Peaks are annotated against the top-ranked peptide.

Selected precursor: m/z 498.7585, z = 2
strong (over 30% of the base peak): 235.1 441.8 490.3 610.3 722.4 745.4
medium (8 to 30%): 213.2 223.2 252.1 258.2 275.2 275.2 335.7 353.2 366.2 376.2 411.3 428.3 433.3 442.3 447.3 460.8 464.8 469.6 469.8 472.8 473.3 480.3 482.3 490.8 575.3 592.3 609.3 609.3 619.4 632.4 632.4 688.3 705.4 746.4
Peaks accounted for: y6 = 745.4 | b6 = 722.4 | y7^2 = 441.8 | b2-NH3 = 235.1 | b6-NH3 = 705.4 | b5 = 609.3 | b4 = 480.3 | y2-NH3 = 258.2 | y5 = 632.4 | b2 = 252.1 | b5-NH3 = 592.3 | y6 isotope = 746.4 | y2 = 275.2
Interpretation: NHLDELQK (near certain, 99%)
Calculated monoisotopic mass: 995.5036 Da; Mass error: -1.2 ppm; Intensity explained: 52%; Cleavages seen: 6 of 7; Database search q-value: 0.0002

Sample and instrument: Taxon: Saccharomyces cerevisiae. Conditions of this sample: strain: BY4741; material: isolated vacuoles; genotype: vps35 deletion; time: stationary phase. The protease used was trypsin. Expect fragment mass errors of up to 0.5 m/z.